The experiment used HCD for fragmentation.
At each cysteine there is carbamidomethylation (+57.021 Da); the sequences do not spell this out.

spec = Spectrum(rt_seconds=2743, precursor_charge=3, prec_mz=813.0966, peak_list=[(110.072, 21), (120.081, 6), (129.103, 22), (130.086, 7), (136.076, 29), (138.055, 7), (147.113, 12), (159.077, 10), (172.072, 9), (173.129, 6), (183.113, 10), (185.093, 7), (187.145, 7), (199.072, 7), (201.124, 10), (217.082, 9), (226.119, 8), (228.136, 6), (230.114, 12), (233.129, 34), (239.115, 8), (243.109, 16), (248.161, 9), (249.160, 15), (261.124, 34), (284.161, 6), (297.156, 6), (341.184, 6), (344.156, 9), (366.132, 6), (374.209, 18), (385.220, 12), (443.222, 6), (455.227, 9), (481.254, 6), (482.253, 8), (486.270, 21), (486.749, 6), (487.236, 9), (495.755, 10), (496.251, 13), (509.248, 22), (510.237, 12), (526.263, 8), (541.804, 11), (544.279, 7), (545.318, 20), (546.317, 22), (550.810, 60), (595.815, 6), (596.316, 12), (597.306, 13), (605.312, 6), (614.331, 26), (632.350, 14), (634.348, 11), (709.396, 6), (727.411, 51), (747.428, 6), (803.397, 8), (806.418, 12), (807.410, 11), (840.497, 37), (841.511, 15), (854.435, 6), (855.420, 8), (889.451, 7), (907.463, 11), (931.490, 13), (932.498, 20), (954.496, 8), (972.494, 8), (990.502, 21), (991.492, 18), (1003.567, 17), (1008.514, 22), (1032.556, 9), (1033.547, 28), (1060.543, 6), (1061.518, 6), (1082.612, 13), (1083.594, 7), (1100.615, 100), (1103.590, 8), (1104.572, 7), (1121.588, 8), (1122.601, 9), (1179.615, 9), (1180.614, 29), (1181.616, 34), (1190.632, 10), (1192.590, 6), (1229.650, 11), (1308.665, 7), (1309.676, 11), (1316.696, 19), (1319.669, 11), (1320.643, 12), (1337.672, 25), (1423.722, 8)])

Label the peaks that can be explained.
1100.615 → y9
550.810 → y9^2
727.411 → y6
840.497 → y7
233.129 → PY-CO internal
261.124 → PY internal
1181.616 → y21-H2O^2
136.076 → imm. Y
1033.547 → y18^2
614.331 → y5
1337.672 → b13
129.103 → y1-H2O
1008.514 → b10
509.248 → b5
486.270 → y4
990.502 → b10-H2O
110.072 → imm. H
1316.696 → y11
991.492 → b10-NH3
374.209 → PYI internal
1003.567 → y8
1082.612 → y9-H2O
496.251 → b10-NH3^2
597.306 → y5-NH3
806.418 → b8
147.113 → y1
230.114 → QT internal
596.316 → y5-H2O
1320.643 → b13-NH3
385.220 → y3
1229.650 → y10
1309.676 → a13
1319.669 → b13-H2O
541.804 → y9-H2O^2
907.463 → b9
1190.632 → y21^2
201.124 → SL internal
495.755 → b10-H2O^2
183.113 → SL-H2O internal
217.082 → SE internal
248.161 → y2
172.072 → b2
1122.601 → b11 13C
1121.588 → b11
239.115 → TH internal
1103.590 → b11-H2O
889.451 → b9-H2O
1104.572 → b11-NH3
1083.594 → y9-NH3
130.086 → y1-NH3
199.072 → SE-H2O internal
709.396 → y6-H2O
481.254 → a5
173.129 → SL-CO internal
595.815 → b12-H2O^2

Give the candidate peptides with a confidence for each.
GNSLHPTVTTISEPYIIQTHTK, probability 99%